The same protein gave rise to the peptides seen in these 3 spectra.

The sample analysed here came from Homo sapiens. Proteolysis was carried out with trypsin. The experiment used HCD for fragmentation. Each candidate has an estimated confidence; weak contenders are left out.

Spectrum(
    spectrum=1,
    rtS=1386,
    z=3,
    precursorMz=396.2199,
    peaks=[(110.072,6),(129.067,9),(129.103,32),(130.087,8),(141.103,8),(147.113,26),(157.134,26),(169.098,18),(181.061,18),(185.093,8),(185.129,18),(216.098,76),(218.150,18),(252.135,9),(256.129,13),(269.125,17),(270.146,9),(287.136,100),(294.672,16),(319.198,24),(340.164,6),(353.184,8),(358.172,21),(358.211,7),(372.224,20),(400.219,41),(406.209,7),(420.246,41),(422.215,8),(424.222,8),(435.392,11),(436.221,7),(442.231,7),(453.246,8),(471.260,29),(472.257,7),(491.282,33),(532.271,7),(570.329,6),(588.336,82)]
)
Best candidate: SQAIAQPATTAK
Estimated probability: 99%
Other candidates: -
Peak assignments: y(1)+ +K at 147.113 | y(2)+ +A at 218.150 | y(3)+ +T at 319.198 | y(4)+ +T at 420.246 | y(5)+ +A at 491.282 | y(6)+ +P at 588.336 | y(6)++ at 294.672 | b(2)+ +SQ at 216.098 | b(3)+ +A at 287.136 | b(4)+ +I at 400.219 | b(5)+ +A at 471.260 | y(1)-H2O+ at 129.103 | y(1)-NH3+ at 130.087 | y(6)-H2O+ at 570.329 | b(3)-H2O+ at 269.125 | b(5)-H2O+ at 453.246 | a(4)+ at 372.224 | internal PA-CO at 141.103 | internal AI-CO at 157.134 | internal PA at 169.098 | internal AI at 185.129 | internal PAT-H2O at 252.135 | internal PAT at 270.146 | internal PATTA at 442.231

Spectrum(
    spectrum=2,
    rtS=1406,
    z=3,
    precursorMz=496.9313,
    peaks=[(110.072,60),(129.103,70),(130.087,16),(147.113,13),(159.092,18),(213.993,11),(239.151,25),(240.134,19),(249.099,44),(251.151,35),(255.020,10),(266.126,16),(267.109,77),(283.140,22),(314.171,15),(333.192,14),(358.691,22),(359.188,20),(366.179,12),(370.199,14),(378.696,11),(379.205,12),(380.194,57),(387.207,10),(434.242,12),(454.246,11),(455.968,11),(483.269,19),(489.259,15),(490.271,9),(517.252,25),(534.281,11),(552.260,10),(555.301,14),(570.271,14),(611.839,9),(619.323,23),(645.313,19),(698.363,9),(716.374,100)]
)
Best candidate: [Acetyl]-SHLHQKPGQTWK
Estimated probability: 99%
Other candidates: -
Peak assignments: y(1)+ +K at 147.113 | y(2)+ +W at 333.192 | y(3)+ +T at 434.242 | y(5)+ +GQ at 619.323 | y(6)+ +P at 716.374 | y(6)++ at 358.691 | y(9)++ +HQK at 555.301 | y(10)++ +L at 611.839 | b(2)+ +[Acetyl]-SH at 267.109 | b(3)+ +L at 380.194 | b(4)+ +H at 517.252 | b(5)+ +Q at 645.313 | b(6)++ +K at 387.207 | y(1)-H2O+ at 129.103 | y(1)-NH3+ at 130.087 | y(6)-H2O+ at 698.363 | b(2)-H2O+ at 249.099 | b(6)-NH3++ at 378.696 | a(4)+ at 489.259 | internal HL at 251.151 | internal HQ at 266.126 | internal PGQ at 283.140 | internal PGQTW at 570.271 | H immonium at 110.072 | W immonium at 159.092

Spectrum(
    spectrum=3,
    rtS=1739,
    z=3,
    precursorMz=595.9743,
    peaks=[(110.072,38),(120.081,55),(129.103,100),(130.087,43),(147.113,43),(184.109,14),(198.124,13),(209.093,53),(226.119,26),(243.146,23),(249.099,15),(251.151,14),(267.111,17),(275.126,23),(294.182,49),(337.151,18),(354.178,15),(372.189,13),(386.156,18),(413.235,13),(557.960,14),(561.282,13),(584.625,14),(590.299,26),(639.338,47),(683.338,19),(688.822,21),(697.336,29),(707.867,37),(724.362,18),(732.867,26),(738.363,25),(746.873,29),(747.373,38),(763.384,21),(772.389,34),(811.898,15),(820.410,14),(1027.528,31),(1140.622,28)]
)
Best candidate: NKEHHLSDREFVFK
Estimated probability: 99%
Other candidates: -
Peak assignments: y(1)+ +K at 147.113 | y(2)+ +F at 294.182 | y(6)++ at 413.235 | y(8)+ +SD at 1027.528 | y(10)++ +HL at 639.338 | y(11)++ +H at 707.867 | y(12)++ +E at 772.389 | y(13)+++ +K at 557.960 | b(2)+ +NK at 243.146 | b(3)+ +E at 372.189 | b(11)++ at 697.336 | b(12)++ +V at 746.873 | b(13)++ +F at 820.410 | y(1)-H2O+ at 129.103 | y(1)-NH3+ at 130.087 | y(12)-H2O++ at 763.384 | b(2)-NH3+ at 226.119 | b(3)-H2O+ at 354.178 | b(11)-NH3++ at 688.822 | b(12)-NH3++ at 738.363 | b(13)-NH3++ at 811.898 | prec-NH3+++ at 590.299 | internal EH-H2O at 249.099 | internal HL at 251.151 | internal EH at 267.111 | internal HH at 275.126 | H immonium at 110.072 | F immonium at 120.081 | b(12)++ isotope at 747.373

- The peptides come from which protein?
  Alpha-ketoglutarate-dependent dioxygenase alkB homolog 3 (ALKBH3, Q96Q83).

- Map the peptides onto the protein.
  SQAIAQPATTAK (20-31), SHLHQKPGQTWK (32-43), NKEHHLSDREFVFK (44-57).

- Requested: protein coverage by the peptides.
  Coverage = 38/286 residues = 13%.